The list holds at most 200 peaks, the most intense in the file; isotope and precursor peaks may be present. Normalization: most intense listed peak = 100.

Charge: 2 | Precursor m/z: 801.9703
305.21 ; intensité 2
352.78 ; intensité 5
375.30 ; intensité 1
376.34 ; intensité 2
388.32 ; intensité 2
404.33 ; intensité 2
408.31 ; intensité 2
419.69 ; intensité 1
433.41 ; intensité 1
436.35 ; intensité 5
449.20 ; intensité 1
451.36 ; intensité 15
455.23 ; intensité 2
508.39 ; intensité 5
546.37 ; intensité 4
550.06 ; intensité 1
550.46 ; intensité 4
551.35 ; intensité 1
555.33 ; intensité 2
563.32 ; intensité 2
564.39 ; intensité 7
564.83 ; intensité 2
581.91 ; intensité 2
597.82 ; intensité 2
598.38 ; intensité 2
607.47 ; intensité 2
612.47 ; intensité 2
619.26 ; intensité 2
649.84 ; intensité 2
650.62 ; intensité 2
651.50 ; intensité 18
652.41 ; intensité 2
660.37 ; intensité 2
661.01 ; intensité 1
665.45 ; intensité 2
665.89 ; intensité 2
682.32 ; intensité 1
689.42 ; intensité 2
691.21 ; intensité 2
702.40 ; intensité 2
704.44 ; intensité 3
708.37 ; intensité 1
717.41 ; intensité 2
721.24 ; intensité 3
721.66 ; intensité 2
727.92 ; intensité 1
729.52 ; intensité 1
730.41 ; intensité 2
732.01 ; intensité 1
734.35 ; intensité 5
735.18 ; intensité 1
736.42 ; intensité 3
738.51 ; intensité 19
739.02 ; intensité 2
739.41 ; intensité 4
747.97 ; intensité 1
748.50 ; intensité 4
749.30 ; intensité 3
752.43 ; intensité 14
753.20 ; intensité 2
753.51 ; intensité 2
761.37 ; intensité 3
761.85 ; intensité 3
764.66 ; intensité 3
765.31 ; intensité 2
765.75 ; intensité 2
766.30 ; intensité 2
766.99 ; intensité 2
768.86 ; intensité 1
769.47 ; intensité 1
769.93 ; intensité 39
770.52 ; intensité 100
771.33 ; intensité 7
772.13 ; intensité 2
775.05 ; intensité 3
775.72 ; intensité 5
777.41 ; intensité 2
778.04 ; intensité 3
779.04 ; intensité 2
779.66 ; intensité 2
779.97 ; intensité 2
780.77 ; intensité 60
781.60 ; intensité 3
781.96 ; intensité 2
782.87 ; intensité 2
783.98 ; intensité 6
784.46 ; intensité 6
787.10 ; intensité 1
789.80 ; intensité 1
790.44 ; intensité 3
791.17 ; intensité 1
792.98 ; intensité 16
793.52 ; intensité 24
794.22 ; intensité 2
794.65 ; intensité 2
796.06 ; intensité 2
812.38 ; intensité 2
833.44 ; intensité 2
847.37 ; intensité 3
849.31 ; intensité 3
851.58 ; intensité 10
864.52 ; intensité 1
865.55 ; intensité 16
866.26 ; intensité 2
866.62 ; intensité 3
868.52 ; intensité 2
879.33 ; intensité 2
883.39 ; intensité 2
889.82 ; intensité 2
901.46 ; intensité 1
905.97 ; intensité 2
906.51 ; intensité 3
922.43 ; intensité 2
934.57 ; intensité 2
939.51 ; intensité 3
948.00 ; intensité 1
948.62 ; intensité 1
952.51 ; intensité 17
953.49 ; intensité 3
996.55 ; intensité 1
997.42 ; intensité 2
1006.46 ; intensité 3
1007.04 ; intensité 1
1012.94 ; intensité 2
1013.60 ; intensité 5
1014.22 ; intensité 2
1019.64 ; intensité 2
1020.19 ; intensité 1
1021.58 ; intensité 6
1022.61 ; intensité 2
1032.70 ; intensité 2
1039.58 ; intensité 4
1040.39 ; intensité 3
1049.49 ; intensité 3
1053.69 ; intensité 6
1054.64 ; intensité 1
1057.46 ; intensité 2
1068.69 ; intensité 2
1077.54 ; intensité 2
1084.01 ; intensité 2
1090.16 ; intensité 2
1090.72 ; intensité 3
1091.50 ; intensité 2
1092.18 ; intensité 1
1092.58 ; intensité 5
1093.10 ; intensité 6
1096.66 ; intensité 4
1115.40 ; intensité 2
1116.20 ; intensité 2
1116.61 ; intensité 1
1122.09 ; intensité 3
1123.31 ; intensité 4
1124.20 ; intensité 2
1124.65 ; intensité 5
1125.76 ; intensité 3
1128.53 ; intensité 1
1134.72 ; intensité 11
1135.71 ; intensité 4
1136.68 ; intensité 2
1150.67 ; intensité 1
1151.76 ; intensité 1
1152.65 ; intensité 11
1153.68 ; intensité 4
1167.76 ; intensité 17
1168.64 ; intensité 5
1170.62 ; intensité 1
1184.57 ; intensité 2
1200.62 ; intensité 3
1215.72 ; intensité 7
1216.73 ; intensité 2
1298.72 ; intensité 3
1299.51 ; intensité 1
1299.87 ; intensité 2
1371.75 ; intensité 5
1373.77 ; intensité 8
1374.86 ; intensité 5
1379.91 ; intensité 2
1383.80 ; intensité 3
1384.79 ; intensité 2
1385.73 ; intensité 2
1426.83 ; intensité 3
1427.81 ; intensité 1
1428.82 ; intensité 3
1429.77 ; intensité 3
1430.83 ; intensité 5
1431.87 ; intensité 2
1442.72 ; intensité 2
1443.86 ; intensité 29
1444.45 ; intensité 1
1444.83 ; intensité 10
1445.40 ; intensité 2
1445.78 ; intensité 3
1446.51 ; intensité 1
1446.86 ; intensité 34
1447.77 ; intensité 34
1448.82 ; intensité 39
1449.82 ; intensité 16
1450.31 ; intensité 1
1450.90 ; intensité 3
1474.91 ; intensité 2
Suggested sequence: [+304.2071]-MNTTLSSLK[+304.2071]
How sure: firm, 99%
Elemental formula: C57[13C]14H125N13[15N]4O21S | Calculated monoisotopic mass: 1601.9308 Da | Precursor mass error: -2.9 ppm | Share of listed intensity explained: 22% | Species: Homo sapiens | Measured neutral mass: 1601.926 Da
Peak labels:
451.36	y1
564.39	y2
651.50	y3
738.51	y4
851.58	y5
1053.69	y7
1167.76	y8
436.35	b1
550.46	b2
752.43	b4
865.55	b5
952.51	b6
1039.58	b7
1152.65	b8
734.35	b4-H2O
1021.58	b7-H2O
1134.72	b8-H2O
408.31	a1
792.98	prec-H2O^2
551.35	b2 M+1
652.41	y3 M+1
735.18	b4-H2O M+1
953.49	b6 M+1
1040.39	b7 M+1
1054.64	y7 M+1
1153.68	b8 M+1
1168.64	y8 M+1

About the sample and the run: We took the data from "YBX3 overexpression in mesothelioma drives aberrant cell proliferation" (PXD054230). Source species: Homo sapiens. Sample conditions: material: cultured cells; mixed conditions: mesothelioma patient-derived cell lines 7T, 8T, 13T and healthy primary control cells. Digestion: trypsin. Mass spectrometer: Orbitrap Fusion Lumos. Fragmentation method: CID. Fragment tolerance: 0.5 m/z.